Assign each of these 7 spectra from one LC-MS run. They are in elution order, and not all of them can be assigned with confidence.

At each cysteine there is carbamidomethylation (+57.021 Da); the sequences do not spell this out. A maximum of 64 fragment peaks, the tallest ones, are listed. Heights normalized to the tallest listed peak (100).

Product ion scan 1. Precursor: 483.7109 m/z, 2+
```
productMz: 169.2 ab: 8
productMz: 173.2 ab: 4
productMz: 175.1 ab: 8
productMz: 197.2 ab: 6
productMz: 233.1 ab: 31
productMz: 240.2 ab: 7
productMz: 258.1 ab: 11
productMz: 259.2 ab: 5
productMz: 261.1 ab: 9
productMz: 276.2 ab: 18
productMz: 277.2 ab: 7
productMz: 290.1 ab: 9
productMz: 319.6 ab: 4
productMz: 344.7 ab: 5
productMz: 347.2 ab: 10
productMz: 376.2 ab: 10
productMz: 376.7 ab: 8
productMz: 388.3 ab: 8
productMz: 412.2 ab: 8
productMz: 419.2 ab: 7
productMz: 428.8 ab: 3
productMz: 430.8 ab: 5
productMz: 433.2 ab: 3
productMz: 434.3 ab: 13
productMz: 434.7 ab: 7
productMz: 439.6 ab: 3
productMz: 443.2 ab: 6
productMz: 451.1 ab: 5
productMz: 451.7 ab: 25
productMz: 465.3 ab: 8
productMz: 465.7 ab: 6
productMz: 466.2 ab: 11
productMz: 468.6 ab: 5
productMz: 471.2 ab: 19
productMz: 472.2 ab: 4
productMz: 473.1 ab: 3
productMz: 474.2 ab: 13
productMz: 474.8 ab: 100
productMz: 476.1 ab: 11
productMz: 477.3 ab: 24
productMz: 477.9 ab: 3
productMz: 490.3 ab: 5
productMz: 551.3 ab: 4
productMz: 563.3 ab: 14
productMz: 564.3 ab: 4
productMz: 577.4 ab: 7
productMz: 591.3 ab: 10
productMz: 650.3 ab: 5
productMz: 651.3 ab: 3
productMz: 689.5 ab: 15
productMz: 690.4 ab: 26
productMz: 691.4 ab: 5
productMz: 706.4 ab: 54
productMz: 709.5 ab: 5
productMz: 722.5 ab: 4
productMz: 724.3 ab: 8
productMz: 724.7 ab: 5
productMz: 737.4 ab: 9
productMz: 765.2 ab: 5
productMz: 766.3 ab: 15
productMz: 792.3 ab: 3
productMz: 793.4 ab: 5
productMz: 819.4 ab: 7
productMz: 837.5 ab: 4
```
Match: (ac)-M(ox)AETEATR (confidence 85%); else something unlisted (confidence 15%)
Elemental formula: C37H63N11O17S
Taxon: Prymnesium parvum
Measured neutral mass: 965.407 Da
Annotated peaks: parent-H2O²⁺ (474.8), y6 (706.4), a2 (233.1), y2 (276.2), y4 (476.1), y2-H2O (258.1), y3 (347.2), b2 (261.1), y1 (175.1), y5 (577.4), b7 (792.3)

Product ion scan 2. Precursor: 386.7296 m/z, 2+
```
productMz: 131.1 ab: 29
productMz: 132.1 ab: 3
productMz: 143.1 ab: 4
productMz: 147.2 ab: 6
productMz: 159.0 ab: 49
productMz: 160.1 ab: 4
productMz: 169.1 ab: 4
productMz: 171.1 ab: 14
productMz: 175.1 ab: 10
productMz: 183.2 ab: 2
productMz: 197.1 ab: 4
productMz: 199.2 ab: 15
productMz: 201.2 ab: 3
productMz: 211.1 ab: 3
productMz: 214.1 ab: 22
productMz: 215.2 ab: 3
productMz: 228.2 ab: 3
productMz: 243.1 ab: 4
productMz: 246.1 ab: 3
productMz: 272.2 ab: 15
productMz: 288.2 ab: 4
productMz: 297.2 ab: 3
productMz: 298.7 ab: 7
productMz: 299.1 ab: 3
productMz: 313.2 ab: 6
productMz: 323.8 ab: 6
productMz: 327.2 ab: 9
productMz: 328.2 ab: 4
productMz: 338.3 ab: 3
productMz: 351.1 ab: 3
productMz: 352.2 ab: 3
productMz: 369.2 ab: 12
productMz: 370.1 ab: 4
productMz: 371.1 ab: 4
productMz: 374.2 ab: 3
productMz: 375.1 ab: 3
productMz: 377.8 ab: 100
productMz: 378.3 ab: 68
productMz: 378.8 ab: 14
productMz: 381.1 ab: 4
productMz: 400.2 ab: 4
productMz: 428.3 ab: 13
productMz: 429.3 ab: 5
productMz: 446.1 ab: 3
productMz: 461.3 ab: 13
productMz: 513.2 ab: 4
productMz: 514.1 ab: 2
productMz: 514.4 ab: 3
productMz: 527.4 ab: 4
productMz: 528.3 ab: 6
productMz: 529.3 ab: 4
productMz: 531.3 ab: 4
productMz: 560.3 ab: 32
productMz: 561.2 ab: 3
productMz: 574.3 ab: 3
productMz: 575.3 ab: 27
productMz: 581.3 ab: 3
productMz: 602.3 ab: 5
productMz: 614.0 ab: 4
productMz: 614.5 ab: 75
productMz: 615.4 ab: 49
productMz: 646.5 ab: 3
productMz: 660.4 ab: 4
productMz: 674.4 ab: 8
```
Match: AVTPASVK (confidence 50%); else something unlisted (confidence 50%)
Measured neutral mass: 771.445 Da
Annotated peaks: parent-H2O²⁺ (377.8), b3 (272.2), b2 (171.1), b4 (369.2), y1 (147.2), y6 (602.3), b4 iso1 (370.1), a2 (143.1), y2 (246.1), y2-H2O (228.2)

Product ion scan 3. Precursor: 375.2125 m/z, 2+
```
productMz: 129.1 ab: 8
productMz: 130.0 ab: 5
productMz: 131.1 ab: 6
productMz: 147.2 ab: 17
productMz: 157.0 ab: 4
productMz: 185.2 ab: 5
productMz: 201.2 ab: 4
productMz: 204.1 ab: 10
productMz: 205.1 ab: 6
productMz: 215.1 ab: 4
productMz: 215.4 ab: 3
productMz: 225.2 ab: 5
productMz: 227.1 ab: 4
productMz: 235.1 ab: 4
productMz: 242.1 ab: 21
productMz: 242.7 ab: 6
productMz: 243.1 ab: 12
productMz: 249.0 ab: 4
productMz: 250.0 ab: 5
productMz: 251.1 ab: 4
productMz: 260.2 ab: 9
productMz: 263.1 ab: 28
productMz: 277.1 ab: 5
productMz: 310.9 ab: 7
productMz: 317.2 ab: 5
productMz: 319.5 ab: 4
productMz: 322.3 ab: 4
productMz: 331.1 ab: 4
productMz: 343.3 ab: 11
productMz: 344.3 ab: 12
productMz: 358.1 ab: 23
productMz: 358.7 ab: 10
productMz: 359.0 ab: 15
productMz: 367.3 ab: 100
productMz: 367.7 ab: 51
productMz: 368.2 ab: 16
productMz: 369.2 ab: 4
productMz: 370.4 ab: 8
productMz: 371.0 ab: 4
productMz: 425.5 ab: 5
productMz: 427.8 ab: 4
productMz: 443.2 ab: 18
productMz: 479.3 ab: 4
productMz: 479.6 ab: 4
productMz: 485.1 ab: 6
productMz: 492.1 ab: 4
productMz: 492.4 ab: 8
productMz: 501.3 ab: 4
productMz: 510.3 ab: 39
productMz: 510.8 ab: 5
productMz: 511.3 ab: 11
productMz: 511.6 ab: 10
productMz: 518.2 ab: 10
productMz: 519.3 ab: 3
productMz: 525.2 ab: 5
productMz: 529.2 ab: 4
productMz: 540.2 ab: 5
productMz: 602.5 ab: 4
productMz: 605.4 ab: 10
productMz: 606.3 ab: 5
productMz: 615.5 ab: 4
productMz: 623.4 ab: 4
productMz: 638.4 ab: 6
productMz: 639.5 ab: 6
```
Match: unassigned
Measured neutral mass: 748.410 Da

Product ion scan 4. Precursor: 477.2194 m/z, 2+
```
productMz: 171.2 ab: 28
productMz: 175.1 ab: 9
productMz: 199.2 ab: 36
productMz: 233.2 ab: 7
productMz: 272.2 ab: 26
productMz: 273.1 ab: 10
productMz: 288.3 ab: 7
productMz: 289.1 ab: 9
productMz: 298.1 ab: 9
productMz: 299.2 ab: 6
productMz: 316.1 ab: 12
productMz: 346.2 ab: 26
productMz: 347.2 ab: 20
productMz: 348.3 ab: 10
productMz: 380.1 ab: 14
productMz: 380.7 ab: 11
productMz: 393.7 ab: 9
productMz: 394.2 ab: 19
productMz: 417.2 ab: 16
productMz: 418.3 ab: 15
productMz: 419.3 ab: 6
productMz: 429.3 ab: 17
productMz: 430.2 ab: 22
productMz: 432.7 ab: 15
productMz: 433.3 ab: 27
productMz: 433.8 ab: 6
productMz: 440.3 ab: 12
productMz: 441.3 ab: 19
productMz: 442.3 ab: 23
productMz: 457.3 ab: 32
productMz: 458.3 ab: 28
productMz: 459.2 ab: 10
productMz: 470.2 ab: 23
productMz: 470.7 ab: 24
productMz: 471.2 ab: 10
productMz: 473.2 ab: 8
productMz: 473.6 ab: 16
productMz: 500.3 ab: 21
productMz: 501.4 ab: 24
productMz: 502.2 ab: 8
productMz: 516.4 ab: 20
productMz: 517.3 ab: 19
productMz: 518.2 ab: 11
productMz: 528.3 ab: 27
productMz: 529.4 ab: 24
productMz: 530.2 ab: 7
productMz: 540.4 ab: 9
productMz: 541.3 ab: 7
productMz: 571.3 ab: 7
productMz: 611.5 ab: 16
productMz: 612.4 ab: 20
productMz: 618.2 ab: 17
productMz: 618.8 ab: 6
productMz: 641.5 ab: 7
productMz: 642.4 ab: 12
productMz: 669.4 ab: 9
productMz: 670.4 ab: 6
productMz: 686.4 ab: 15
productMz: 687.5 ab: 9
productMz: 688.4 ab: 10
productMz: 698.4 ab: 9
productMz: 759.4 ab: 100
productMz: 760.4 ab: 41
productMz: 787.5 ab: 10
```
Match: no peptide assigned
Measured neutral mass: 952.424 Da

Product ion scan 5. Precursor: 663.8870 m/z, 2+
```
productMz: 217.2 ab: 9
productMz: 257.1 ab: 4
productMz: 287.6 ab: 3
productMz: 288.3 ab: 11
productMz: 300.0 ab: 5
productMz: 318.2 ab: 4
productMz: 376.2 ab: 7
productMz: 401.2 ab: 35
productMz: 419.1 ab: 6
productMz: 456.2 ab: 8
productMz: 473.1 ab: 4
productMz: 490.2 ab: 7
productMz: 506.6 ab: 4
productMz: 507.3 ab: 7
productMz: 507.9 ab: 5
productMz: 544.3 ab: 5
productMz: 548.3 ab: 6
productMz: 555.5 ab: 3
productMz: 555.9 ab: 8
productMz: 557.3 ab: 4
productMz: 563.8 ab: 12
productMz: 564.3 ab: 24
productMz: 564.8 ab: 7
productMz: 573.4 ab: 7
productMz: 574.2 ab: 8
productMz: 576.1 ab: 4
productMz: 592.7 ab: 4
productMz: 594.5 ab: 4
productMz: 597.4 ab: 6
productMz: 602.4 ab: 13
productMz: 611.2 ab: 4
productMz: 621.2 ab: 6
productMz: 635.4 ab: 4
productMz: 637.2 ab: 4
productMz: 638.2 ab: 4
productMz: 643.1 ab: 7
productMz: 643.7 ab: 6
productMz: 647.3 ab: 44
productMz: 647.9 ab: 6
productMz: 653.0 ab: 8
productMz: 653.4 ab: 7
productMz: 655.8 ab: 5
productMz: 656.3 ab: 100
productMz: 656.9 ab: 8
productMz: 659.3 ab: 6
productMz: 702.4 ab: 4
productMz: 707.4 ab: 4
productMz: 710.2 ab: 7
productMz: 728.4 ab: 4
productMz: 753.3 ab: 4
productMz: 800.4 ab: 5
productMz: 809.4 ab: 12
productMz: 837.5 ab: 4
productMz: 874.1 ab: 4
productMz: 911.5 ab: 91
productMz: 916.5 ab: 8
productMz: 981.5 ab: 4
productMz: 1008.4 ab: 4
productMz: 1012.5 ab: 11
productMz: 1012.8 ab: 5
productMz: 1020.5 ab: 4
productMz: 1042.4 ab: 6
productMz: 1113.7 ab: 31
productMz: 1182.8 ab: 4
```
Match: unknown
Measured neutral mass: 1325.759 Da

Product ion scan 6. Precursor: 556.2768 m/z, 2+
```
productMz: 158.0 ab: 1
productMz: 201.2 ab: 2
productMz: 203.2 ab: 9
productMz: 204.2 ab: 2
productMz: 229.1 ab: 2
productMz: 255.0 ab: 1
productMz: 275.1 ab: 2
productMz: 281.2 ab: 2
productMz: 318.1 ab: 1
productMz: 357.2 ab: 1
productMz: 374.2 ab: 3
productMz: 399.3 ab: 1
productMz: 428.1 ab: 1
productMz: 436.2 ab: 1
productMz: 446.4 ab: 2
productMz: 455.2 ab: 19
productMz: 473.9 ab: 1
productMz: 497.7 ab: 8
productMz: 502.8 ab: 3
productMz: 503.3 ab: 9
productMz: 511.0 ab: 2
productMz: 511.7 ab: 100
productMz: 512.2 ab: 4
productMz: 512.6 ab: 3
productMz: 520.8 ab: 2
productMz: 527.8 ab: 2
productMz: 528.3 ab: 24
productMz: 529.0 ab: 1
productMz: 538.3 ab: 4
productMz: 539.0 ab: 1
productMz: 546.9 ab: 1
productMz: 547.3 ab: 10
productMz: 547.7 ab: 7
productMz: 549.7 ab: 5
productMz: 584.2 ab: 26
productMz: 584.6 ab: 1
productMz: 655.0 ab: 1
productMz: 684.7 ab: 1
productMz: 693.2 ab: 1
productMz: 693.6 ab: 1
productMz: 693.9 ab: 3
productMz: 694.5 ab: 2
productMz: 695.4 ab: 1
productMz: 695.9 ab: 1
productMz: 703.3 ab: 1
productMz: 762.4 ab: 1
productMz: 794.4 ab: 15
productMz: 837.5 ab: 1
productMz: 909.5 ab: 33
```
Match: unidentified
Measured neutral mass: 1110.539 Da

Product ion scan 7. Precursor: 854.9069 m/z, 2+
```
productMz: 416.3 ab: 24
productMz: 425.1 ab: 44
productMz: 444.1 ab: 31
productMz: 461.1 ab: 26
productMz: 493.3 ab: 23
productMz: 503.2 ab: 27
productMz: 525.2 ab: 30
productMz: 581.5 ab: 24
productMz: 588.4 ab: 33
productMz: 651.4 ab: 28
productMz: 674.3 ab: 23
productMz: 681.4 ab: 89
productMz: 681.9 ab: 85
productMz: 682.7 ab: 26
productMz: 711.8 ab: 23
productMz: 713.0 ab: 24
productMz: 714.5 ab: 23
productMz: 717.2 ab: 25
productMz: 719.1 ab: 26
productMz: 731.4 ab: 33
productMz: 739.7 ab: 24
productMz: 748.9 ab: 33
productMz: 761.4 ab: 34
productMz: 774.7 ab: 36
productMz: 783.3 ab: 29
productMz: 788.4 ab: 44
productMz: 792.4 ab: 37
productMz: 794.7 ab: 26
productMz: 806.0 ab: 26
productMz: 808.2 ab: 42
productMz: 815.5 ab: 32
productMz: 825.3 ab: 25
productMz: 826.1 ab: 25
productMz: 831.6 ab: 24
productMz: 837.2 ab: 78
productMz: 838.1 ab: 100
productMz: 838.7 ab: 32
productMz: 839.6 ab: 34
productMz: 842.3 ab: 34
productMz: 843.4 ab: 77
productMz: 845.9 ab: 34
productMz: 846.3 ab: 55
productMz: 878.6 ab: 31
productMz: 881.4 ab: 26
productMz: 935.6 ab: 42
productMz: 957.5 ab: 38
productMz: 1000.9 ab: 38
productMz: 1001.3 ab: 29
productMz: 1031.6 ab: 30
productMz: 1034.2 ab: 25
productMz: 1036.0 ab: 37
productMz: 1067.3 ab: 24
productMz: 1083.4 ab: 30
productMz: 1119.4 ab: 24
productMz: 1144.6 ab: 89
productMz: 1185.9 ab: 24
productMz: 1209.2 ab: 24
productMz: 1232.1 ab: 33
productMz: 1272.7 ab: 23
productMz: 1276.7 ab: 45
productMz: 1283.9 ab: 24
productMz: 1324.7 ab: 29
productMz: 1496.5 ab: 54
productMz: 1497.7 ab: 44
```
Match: VIGYDMDYTLIDYK (confidence 55%); else something unlisted (confidence 45%)
Measured neutral mass: 1707.799 Da
Annotated peaks: parent-H2O²⁺ (846.3), y12 (1496.5), y10 (1276.7), y3 (425.1), y12 iso1 (1497.7), b8 (957.5), y12²⁺ (748.9), y5 (651.4), y9²⁺ (581.5)

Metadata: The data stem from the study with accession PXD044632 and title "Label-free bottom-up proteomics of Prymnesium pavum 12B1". The sample was sourced from Prymnesium parvum. Sample details: strain: 12B1; material: lyophilized cell pellet; extract: tryptic peptides (urea/SDS lysate). The protease here was trypsin. Fragmentation was carried out by CID, with Orbitrap Fusion as the instrument. MS2 resolution: low (0.5 m/z tolerance).